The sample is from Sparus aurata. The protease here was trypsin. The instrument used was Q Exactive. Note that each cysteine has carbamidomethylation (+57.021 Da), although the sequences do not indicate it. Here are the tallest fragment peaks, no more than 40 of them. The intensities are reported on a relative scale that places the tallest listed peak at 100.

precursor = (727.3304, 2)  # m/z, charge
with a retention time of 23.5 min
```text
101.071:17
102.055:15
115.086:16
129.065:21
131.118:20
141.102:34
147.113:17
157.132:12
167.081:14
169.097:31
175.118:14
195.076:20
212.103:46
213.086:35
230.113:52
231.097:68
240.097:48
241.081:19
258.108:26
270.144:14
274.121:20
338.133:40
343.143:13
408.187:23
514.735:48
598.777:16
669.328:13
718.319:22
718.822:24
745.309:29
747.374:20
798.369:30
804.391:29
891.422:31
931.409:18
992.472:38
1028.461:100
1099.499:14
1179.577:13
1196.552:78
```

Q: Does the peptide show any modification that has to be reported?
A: No modification to report.

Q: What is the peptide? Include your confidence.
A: QEPAPSVNRDEPD, 99%

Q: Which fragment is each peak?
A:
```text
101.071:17 [a1]
102.055:15 [imm. E]
115.086:16 [?]
129.065:21 [?]
131.118:20 [?]
141.102:34 [internal PA-28]
147.113:17 [?]
157.132:12 [?]
167.081:14 [?]
169.097:31 [internal PA]
175.118:14 [?]
195.076:20 [?]
212.103:46 [?]
213.086:35 [y2-18]
230.113:52 [a2]
231.097:68 [y2]
240.097:48 [b2-18]
241.081:19 [b2-17]
258.108:26 [b2]
270.144:14 [?]
274.121:20 [?]
338.133:40 [b3-17]
343.143:13 [?]
408.187:23 [b4-18]
514.735:48 [y9^2]
598.777:16 [y11^2]
669.328:13 [internal PSVNRD]
718.319:22 [prec-18^2]
718.822:24 [prec-17^2]
745.309:29 [y6]
747.374:20 [?]
798.369:30 [?]
804.391:29 [?]
891.422:31 [?]
931.409:18 [y8]
992.472:38 [?]
1028.461:100 [y9]
1099.499:14 [y10]
1179.577:13 [?]
1196.552:78 [y11]
```

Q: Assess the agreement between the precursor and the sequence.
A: The expected m/z is 727.3313, making the error -1.3 ppm.

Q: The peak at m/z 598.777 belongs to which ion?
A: m/z 598.777 is assigned as y11^2, that is, the last 11 residues (PAPSVNRDEPD), charge 2+.